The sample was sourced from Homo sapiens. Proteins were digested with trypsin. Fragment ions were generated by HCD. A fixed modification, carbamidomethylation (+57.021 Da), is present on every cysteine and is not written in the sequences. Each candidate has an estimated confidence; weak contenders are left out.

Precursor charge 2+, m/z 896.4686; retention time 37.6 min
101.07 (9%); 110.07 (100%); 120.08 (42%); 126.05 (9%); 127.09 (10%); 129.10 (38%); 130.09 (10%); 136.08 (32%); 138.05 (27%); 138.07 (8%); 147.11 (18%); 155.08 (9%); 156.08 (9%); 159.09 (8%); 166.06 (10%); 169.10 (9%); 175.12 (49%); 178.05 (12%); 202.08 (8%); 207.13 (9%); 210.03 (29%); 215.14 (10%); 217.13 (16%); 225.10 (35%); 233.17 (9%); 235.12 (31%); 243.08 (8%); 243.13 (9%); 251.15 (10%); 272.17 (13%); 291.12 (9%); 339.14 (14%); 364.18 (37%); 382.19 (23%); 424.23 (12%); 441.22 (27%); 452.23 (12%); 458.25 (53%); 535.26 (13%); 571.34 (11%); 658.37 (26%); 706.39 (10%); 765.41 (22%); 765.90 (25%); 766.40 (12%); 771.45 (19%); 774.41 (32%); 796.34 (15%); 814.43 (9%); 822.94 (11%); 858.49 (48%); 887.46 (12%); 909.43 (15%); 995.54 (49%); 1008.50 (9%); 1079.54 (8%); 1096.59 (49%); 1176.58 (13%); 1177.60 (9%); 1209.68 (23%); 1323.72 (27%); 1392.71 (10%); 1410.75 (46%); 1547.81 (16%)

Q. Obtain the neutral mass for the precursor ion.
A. The value is 1790.923 Da, the product of (m/z − 1.00728) and 2.

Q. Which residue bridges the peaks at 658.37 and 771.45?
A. Measured gap 113.08 versus residue mass 113.08: a match to leucine or isoleucine (L/I).

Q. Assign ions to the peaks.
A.
110.07,immonium H
120.08,immonium F
159.09,immonium W
175.12,y1+
202.08,int SN
207.13,int PH-CO
215.14,int LT
217.13,a2+
225.10,int HS
235.12,int PH
364.18,b3-H2O+
382.19,b3+
441.22,y3-NH3+
452.23,int HSNL
458.25,y3+
571.34,y4+
658.37,y5+
765.41,y13-H2O++
765.90,y13-H2O++ 13C
771.45,y6+
774.41,y13++
814.43,y14-NH3++
822.94,y14++
858.49,y7+
887.46,prec-H2O++
995.54,y8+
1096.59,y9+
1209.68,y10+
1323.72,y11+
1410.75,y12+
1547.81,y13+

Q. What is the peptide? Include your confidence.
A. FPHSNLTHSLSLPWR (very high)

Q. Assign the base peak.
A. The peak at m/z 110.07 is the ion immonium H, which here means the immonium ion of histidine.

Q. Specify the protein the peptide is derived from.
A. Tektin-3 (TEKT3, Q9BXF9), residues 37 to 51.

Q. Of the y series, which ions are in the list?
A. y1, y3, y4, y5, y6, y7, y8, y9, y10, y11, y12, y13 and y14.

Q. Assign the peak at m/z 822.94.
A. Ion y14++ is the peak at m/z 822.94: the last 14 residues (PHSNLTHSLSLPWR), charge 2+.